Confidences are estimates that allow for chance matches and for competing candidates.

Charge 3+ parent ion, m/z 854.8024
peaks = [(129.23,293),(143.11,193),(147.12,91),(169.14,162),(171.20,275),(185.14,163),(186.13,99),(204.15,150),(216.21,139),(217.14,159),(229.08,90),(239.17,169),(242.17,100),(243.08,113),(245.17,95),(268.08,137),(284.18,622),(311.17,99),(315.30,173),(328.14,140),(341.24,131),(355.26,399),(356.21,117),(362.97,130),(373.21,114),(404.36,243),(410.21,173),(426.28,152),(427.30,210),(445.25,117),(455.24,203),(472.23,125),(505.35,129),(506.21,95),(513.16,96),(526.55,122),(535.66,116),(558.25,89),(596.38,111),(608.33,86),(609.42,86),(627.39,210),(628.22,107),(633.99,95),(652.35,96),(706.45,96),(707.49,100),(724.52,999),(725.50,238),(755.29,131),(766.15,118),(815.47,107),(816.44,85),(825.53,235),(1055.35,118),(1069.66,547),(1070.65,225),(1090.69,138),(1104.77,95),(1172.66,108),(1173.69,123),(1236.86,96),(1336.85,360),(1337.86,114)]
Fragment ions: 147.12 [y1], 315.30 [y3], 627.39 [y6], 724.52 [y7], 362.97 [y7(2+)], 825.53 [y8], 1069.66 [y10], 1336.85 [y13], 1055.35 [y20(2+)], 1104.77 [y21(2+)], 171.20 [b2], 284.18 [b3], 355.26 [b4], 129.23 [y1-18], 609.42 [y6-18], 706.45 [y7-18], 707.49 [y7-17], 356.21 [b4 13C], 628.22 [y6 13C], 725.50 [y7 13C], 1070.65 [y10 13C], 1337.86 [y13 13C]
Best candidate: GLLAVNQDSLSKPAVPFTPPNTPAK, 99%
Mods: none
Monoisotopic mass: 2561.3853 Da
Share of listed intensity explained: 51%
Cleavages seen: 11 of 24
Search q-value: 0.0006
Protein: Alpha-galactosidase (FOXG_04398, A0A0J9UNI4)

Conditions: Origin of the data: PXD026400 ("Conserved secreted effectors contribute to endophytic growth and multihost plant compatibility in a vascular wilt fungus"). Sample species: Fusarium oxysporum f. sp. lycopersici 4287. The study looks for fungal effectors (Early Root Compatibility effectors) that Fusarium oxysporum secretes during early growth on host and non-host plant roots. Secreted proteins were profiled by LC-MS/MS from apoplastic fluid of infected tomato roots or from fungal culture filtrate. Only one run, likely a culture filtrate sample, is included here. Sample details: strain: 4287; extract: secreted proteins, 3 kDa cutoff concentrate, in-gel trypsin digest. The digestion used trypsin. The mass spectrometer was LTQ Orbitrap Elite. Fragments were measured at unit resolution, so match them within 0.5 m/z.